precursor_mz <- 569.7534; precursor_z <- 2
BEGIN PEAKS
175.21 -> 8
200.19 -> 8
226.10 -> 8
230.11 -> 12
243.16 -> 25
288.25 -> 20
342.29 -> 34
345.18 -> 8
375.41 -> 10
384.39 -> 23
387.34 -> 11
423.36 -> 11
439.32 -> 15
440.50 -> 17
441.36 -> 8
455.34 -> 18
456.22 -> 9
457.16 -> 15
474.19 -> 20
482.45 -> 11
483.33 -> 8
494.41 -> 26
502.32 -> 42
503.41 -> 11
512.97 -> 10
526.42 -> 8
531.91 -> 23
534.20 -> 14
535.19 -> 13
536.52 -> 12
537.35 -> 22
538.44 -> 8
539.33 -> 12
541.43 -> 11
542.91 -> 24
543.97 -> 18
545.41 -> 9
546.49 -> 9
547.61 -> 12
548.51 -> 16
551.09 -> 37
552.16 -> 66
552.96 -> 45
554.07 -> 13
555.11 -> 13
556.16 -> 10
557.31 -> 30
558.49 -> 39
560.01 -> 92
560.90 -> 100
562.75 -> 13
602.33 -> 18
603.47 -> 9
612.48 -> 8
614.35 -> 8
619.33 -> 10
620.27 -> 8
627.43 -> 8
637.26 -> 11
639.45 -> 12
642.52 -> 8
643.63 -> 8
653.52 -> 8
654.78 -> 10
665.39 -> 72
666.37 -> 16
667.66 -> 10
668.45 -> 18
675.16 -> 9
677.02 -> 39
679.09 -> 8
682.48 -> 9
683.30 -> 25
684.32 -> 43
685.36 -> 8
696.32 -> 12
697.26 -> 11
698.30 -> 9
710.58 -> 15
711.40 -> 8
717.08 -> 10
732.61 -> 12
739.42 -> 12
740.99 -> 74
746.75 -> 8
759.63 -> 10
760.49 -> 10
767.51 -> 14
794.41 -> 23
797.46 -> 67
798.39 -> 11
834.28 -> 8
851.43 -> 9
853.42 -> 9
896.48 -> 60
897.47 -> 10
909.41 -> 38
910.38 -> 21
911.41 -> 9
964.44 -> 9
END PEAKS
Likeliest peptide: DNDEYDVLR
Estimated probability: 0.99
Not ruled out: n/a
PTMs: none
Monoisotopic mass: 1137.4938 Da
Precursor error: -1.4 ppm
Bonds covered: 7 of 8
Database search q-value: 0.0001
Measured neutral mass: 1137.492 Da
Fragment annotation:
560.90 → prec-H2O++
665.39 → y_5+
502.32 → y_4+
909.41 → y_7+
794.41 → y_6+
910.38 → y_7+ isotope
474.19 → b_4+
288.25 → y_2+
666.37 → y_5+ isotope
457.16 → b_4-NH3+
230.11 → b_2+
387.34 → y_3+
503.41 → y_4+ isotope
637.26 → b_5+
851.43 → b_7+
964.44 → b_8+
345.18 → b_3+
175.21 → y_1+
834.28 → b_7-NH3+

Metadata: Species of origin: Magallana gigas. Experimental condition: material: gill mitochondria; extract: phosphoprotein-enriched mitochondrial proteins. Proteins were digested with trypsin. Fragment m/z values are accurate only to about 0.5.